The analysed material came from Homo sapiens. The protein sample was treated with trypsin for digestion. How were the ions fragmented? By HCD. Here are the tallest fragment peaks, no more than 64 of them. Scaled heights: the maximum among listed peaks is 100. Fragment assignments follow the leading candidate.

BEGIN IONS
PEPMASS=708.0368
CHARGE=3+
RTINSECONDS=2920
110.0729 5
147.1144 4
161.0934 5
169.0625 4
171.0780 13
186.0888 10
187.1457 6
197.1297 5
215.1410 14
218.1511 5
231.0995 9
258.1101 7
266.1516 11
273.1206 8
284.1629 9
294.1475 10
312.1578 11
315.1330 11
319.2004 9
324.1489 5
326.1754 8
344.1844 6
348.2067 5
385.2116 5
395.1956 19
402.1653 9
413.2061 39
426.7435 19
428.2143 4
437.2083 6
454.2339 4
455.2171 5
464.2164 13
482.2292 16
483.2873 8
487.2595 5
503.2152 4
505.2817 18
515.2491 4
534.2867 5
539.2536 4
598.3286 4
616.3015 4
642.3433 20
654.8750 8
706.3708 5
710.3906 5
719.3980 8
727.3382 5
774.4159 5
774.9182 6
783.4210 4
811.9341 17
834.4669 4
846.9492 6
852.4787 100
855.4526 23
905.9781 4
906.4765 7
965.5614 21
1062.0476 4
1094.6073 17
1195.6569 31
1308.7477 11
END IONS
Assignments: 147.1144: y1 +K | 218.1511: y2 +A | 319.2004: y3 +T | 505.2817: y4 +W | 642.3433: y5 +H | 852.4787: y7 +PI | 426.7435: y7^2 | 965.5614: y8 +I | 483.2873: y8^2 | 1094.6073: y9 +E | 1195.6569: y10 +T | 598.3286: y10^2 | 1308.7477: y11 +L | 654.8750: y11^2 | 719.3980: y12^2 +E | 783.4210: y13^2 +Q | 811.9341: y14^2 +G | 855.4526: y15^2 +S | 905.9781: y16^2 +T | 312.1578: b3 +[Gln->pyro-Glu]-QSL | 413.2061: b4 +T | 834.4669: y7-H2O | 710.3906: y12-H2O^2 | 774.4159: y13-H2O^2 | 774.9182: y13-NH3^2 | 294.1475: b3-H2O | 395.1956: b4-H2O | 482.2292: b5-H2O | 539.2536: b6-H2O | 171.0780: a2 | 284.1629: a3 | 385.2116: a4 | 186.0888: internal GQ | 187.1457: internal LT-CO | 197.1297: internal LT-H2O | 215.1410: internal LT | 231.0995: internal TE | 258.1101: internal QE | 273.1206: internal SGQ | 315.1330: internal GQE | 324.1489: internal HW | 326.1754: internal ELT-H2O | 344.1844: internal ELT | 348.2067: internal PIH | 402.1653: internal SGQE | 428.2143: internal GQEL | 534.2867: internal PIHW | 706.3708: internal PIHWTA | 110.0729: immonium H | 906.4765: y16^2 13C
First choice: [Gln->pyro-Glu]-QSLTSGQELTEIPIHWTAK
Probability correct: 0.99
Alternative assignments: none in contention
Modified residues: cyclisation to pyroglutamate on the N-terminus
Error: +6.7 ppm
Intensity explained: 88%
Protein match: Dipeptidase 2 (DPEP2, Q9H4A9)
Location: 437-455
Taxon: Homo sapiens
Order not shown by the fragments: Q1-L3, P13-I14